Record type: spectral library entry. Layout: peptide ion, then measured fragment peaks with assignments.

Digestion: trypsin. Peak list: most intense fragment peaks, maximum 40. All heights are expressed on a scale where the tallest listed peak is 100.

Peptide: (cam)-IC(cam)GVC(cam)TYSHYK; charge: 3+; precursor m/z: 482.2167
<pre>
mz = 110.071 rel = 18 assignment = H immonium
mz = 120.081 rel = 11
mz = 127.050 rel = 4
mz = 129.102 rel = 26 assignment = y1-H2O
mz = 130.086 rel = 17 assignment = y1-NH3
mz = 133.043 rel = 23 assignment = C(cam) immonium
mz = 136.075 rel = 27 assignment = Y immonium
mz = 143.118 rel = 100 assignment = a1
mz = 147.113 rel = 18 assignment = y1
mz = 159.091 rel = 5
mz = 170.061 rel = 4
mz = 171.112 rel = 5 assignment = b1
mz = 175.119 rel = 4
mz = 188.139 rel = 5
mz = 207.113 rel = 10
mz = 218.059 rel = 10 assignment = internal C(cam)G
mz = 225.098 rel = 10 assignment = internal SH
mz = 270.090 rel = 3
mz = 289.133 rel = 9
mz = 297.155 rel = 4
mz = 310.175 rel = 9 assignment = y2
mz = 317.127 rel = 9 assignment = internal C(cam)GV
mz = 331.141 rel = 4 assignment = b2
mz = 388.163 rel = 16 assignment = b3
mz = 401.287 rel = 5
mz = 428.758 rel = 4
mz = 487.233 rel = 9 assignment = b4
mz = 514.369 rel = 12
mz = 534.266 rel = 12 assignment = y4
mz = 584.289 rel = 3
mz = 616.363 rel = 5
mz = 697.327 rel = 10 assignment = y5
mz = 720.323 rel = 3
mz = 731.351 rel = 9
mz = 783.452 rel = 37
mz = 793.375 rel = 4
mz = 798.374 rel = 4 assignment = y6
mz = 799.378 rel = 5
mz = 832.392 rel = 3
mz = 958.404 rel = 3 assignment = y7
</pre>
Conf.: 90%

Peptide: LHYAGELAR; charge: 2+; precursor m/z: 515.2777
<pre>
mz = 74.060 rel = 5
mz = 80.670 rel = 2
mz = 84.081 rel = 3
mz = 86.097 rel = 18 assignment = L/I immonium
mz = 107.462 rel = 3
mz = 110.071 rel = 49 assignment = H immonium
mz = 120.081 rel = 5
mz = 136.076 rel = 5 assignment = Y immonium
mz = 159.113 rel = 3
mz = 166.061 rel = 39
mz = 175.119 rel = 16 assignment = y1
mz = 178.134 rel = 10
mz = 223.155 rel = 22 assignment = a2
mz = 234.123 rel = 34 assignment = b4-H2O++
mz = 250.721 rel = 4
mz = 251.150 rel = 83 assignment = b2
mz = 273.134 rel = 14 assignment = internal HY-CO
mz = 301.128 rel = 6 assignment = internal HY
mz = 359.240 rel = 4 assignment = y3
mz = 411.226 rel = 4
mz = 414.213 rel = 15 assignment = b3
mz = 545.302 rel = 15 assignment = y5
mz = 616.343 rel = 42 assignment = y6
mz = 617.338 rel = 19
mz = 618.301 rel = 5
mz = 623.302 rel = 11
mz = 779.404 rel = 100 assignment = y7
mz = 782.558 rel = 3
mz = 900.300 rel = 4
</pre>
Conf.: 99%